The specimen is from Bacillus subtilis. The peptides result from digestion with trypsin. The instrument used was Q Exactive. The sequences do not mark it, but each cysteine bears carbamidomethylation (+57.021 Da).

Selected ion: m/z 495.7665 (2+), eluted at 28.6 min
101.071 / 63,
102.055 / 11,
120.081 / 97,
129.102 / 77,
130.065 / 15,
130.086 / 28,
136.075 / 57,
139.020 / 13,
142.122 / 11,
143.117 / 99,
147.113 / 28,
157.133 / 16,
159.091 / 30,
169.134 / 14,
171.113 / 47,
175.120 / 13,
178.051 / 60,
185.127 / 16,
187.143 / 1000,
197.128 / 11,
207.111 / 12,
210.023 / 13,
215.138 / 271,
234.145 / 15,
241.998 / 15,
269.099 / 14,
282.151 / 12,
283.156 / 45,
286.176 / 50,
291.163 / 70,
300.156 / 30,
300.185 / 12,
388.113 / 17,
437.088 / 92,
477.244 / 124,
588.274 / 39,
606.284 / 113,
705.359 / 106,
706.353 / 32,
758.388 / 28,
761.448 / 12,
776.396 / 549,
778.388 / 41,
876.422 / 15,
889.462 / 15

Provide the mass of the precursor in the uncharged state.
989.518 Da, calculated as (m/z − 1.00728) × 2.

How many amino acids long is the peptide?
The peptide has 9 residues.

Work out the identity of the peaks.
102.055  imm E
129.102  y1-H2O
130.086  y1-NH3
143.117  int(AV-CO)
147.113  y1
157.133  int(LA-CO)
159.091  imm W
171.113  int(AV)
185.127  int(LA)
187.143  a2
197.128  b2-H2O
215.138  b2
234.145  y2
286.176  b3
291.163  y3
300.156  int(AVE)
477.244  y4
588.274  y5-H2O
606.284  y5
705.359  y6
758.388  y7-H2O
776.396  y7
889.462  y8

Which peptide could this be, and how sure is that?
#1 TLAVEWGSK | near certain

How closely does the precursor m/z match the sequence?
The theoretical m/z is 495.7664, which gives an error of +0.3 ppm.

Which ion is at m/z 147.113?
Ion: y1. m/z: 147.113. Corresponds to the last residue (K), charge 1+.